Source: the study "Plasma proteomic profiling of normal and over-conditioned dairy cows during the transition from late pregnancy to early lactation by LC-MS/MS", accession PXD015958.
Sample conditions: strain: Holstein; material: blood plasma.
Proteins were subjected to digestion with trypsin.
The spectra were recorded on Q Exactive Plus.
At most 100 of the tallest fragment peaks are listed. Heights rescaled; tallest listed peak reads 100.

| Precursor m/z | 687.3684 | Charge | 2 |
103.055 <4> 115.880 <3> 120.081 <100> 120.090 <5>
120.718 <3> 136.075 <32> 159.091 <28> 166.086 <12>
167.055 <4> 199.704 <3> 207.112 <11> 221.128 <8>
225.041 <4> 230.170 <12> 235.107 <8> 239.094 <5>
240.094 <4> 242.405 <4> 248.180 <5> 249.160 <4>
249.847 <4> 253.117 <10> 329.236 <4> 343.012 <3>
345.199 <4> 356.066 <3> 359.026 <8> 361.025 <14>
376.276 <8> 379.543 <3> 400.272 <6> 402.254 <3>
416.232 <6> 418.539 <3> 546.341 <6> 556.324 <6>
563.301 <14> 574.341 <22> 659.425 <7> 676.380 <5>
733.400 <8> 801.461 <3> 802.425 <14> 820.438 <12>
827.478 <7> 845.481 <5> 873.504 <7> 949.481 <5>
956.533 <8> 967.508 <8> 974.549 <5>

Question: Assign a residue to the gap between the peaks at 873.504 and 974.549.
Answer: Here the gap is 101.045, a match for threonine (T) with its residue mass of 101.048.

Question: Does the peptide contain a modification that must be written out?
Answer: Yes, it has a TMT 6/10/11-plex tag on the N-terminus.

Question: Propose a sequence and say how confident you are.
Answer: [+229.1629]-VASSLWTFSF 99%

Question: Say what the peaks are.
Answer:
120.08	imm(F)
159.09	imm(W)
166.09	y(1)
230.17	cleaved tag
235.11	y(2)-18
253.12	y(2)
329.24	b(1)
400.27	b(2)
546.34	a(4)
556.32	b(4)-18
574.34	b(4)
873.50	b(6)
956.53	b(7)-18
974.55	b(7)